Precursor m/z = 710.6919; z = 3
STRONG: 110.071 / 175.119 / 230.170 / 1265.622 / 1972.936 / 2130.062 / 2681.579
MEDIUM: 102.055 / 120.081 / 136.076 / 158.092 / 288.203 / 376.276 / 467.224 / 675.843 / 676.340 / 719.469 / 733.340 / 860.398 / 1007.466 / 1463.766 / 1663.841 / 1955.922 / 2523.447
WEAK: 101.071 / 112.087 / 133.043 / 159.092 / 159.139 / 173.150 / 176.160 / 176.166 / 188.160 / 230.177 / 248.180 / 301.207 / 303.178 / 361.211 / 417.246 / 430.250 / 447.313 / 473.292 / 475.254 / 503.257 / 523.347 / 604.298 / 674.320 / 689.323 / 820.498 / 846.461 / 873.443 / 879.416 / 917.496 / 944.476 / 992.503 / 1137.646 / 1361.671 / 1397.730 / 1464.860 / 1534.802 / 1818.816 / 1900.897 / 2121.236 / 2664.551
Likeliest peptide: (+229.16)-MNEEMEK(+229.16)IAEYER
Confidence: 99%
Could also be: none in contention
PTMs: a TMT 6/10/11-plex tag on the N-terminus and a TMT 6/10/11-plex tag on K7
Chemical formula: C85[13C]8H150N20[15N]2O30S2
Calculated mass: 2129.0539 Da
Precursor mass error: -0.0 ppm
Bonds covered: 10 of 12
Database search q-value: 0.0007
Source protein: Coiled-coil domain-containing protein 9 (CCDC9, Q9Y3X0)
Species: Homo sapiens
Neutral mass: 2129.054 Da
Matched peaks:
175.119	y1
467.224	y3
1137.646	y7
1397.730	y9
361.211	b1
475.254	b2
604.298	b3
733.340	b4
675.843	b7++
1463.766	b8
1534.802	b9
1663.841	b10
158.092	y1-NH3
2130.062	parent
102.055	imm E
112.087	imm R-NH3
136.076	imm Y
230.170	cleaved tag
676.340	b7++ isotope

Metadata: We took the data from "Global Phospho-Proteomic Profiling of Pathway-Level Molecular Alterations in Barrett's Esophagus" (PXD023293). Source organism: Homo sapiens. The sample: material: esophageal biopsy; multiplexed: Barrett's esophagus, paired adjacent normal and non-Barrett's control biopsies. For digestion, trypsin was used. The instrument in this experiment was Q Exactive HF-X. Fragment peaks have been charge-reduced to 1+ wherever their charge could be determined.